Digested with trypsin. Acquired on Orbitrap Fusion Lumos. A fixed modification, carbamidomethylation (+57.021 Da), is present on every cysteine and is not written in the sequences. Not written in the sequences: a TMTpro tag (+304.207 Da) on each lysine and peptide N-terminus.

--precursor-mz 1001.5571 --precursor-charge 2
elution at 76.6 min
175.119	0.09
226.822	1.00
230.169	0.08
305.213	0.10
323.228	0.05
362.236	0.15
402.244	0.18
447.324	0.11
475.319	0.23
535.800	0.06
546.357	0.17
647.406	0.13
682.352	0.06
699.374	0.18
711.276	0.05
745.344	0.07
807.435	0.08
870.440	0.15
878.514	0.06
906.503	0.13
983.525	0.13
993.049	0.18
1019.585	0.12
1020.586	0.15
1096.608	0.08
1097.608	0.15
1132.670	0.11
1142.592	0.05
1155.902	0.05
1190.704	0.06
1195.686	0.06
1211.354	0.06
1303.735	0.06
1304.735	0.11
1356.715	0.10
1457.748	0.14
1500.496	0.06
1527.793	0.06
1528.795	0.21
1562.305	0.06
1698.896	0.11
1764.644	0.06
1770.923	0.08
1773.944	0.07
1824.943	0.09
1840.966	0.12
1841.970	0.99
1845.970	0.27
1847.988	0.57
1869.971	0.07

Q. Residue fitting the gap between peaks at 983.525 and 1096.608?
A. The separation is 113.083, consistent with leucine or isoleucine (L/I) at residue mass 113.084.

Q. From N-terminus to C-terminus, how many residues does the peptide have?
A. Residue count: 16.

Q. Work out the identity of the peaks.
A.
175.119  y1 +R
402.244  y3 +IN
699.374  y6 +PAE
870.440  y8 +GN
983.525  y9 +L
1096.608  y10 +L
1195.686  y11 +V
1527.793  y14 +ATC
362.236  b1 +G
475.319  b2 +I
546.357  b3 +A
647.406  b4 +T
807.435  b5 +C
906.503  b6 +V
1019.585  b7 +L
1132.670  b8 +L
1303.735  b10 +GN
682.352  y6-NH3
447.324  a2
993.049  precursor-NH3 2+
305.213  tag ion

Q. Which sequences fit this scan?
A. GIATCVLLGNPAEINR, probability 99%